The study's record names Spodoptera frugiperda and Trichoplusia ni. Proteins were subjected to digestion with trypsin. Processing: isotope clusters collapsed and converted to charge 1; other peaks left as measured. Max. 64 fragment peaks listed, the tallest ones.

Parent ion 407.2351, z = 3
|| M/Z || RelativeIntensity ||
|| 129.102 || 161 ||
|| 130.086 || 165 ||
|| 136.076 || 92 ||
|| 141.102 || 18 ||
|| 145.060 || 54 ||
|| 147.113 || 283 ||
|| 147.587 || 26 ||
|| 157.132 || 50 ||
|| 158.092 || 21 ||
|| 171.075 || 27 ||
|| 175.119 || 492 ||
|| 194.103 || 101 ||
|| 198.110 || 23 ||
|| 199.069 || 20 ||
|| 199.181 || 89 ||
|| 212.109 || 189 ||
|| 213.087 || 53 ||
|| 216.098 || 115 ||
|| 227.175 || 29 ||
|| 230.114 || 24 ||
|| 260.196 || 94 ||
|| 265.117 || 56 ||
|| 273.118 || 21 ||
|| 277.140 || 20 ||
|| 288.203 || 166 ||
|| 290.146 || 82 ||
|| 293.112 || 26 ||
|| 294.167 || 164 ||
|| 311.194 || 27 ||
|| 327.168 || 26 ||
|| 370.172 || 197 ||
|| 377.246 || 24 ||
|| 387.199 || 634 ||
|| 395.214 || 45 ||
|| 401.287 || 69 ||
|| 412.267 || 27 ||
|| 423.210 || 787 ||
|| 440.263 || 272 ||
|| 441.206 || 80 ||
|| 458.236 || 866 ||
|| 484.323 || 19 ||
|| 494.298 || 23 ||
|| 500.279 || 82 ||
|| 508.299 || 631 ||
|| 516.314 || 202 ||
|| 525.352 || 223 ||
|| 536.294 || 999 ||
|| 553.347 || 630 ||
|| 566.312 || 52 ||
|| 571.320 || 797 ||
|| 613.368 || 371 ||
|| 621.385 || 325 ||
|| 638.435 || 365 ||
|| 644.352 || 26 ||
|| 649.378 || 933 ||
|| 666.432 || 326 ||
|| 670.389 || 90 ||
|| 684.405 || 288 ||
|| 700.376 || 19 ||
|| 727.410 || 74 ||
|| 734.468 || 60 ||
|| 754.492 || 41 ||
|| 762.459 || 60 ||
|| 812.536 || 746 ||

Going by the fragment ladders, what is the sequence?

For precursor m/z 407.2351 and charge 3+: neutral mass 1218.683 Da.

y series, C-terminal residue first, counted from water plus a proton (19.018):
y1 175.119: +156.101 = R
y2 290.146: +115.027 = D
y3 387.199: +97.053 = P
y4 458.236: +71.037 = A
y5 571.320: +113.084 = L/I
y6 684.405: +113.085 = L/I
Intact peptide (MH+) less the final y ion: 535.29 = a stretch of undetermined residues

b ions in order from the N-terminus, measured from a proton (1.007):
b2 294.167: +293.160 = a gap (could be H + R, in either order)
b3 423.210: +129.043 = E
b4 536.294: +113.084 = L/I
b5 649.378: +113.084 = L/I
b6 762.459: +113.081 = L/I

These singly charged ions give only part of the sequence: [293.160 Da]ELLLAPDR. L stands for leucine or isoleucine, which have the same mass.

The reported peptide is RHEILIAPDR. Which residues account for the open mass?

Gap 293.160 -> RH (293.160)
Its calculated mass is 1218.683 Da, and the precursor gives 1218.683.

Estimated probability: 0.99
Assigned peaks:
147.587: b2(2+)
158.092: y1-17
175.119: y1
194.103: y3(2+)
199.181: internal IL-28
212.109: b3(2+)
213.087: internal PD
227.175: internal IL
273.118: y2-17
277.140: b2-17
290.146: y2
294.167: b2
370.172: y3-17
387.199: y3
395.214: a3
423.210: b3
441.206: y4-17
458.236: y4
508.299: a4
536.294: b4
571.320: y5
621.385: a5
649.378: b5
684.405: y6
734.468: a6
762.459: b6